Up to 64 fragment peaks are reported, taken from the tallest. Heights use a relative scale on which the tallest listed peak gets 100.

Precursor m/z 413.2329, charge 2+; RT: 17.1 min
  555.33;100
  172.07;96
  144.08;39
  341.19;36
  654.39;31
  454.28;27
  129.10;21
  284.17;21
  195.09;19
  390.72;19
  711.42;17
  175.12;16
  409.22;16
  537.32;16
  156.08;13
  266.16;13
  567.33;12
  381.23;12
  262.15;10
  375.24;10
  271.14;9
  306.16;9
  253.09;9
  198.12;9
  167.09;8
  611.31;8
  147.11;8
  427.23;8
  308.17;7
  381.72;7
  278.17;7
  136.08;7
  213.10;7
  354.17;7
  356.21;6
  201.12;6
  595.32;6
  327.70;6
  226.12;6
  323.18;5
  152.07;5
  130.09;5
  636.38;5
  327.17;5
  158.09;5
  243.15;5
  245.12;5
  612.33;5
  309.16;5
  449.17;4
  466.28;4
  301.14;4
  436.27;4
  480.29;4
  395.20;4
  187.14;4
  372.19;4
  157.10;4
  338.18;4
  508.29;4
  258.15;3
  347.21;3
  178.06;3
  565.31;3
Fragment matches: 147.11 = y1; 284.17 = y2; 341.19 = y3; 454.28 = y4; 555.33 = y5; 278.17 = y5^2+; 654.39 = y6; 327.70 = y6^2+; 711.42 = y7; 356.21 = y7^2+; 172.07 = b2; 271.14 = b3; 372.19 = b4; 129.10 = y1-H2O; 130.09 = y1-NH3; 266.16 = y2-H2O; 323.18 = y3-H2O; 436.27 = y4-H2O; 537.32 = y5-H2O; 636.38 = y6-H2O; 347.21 = y7-H2O^2+; 354.17 = b4-H2O; 144.08 = a2; 243.15 = a3; 157.10 = internal GV; 167.09 = internal GH-CO; 195.09 = internal GH; 201.12 = internal VT; 258.15 = internal GVT; 308.17 = internal LGH; 409.22 = internal TLGH
Call: [+57.0215]-GGVTLGHK
Conf.: 90%
Competing matches: -
Explained intensity: 70%; Backbone bonds with an ion: 7 of 7; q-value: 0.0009; Organism: Homo sapiens; Precursor neutral mass: 824.451 Da

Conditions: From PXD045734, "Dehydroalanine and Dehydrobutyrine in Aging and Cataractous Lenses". Biological source: Homo sapiens. Experimental condition: material: lens fiber cells; extract: urea-insoluble fraction. For digestion, trypsin was used. The measurements used Q Exactive as the mass spectrometer and HCD for fragmentation.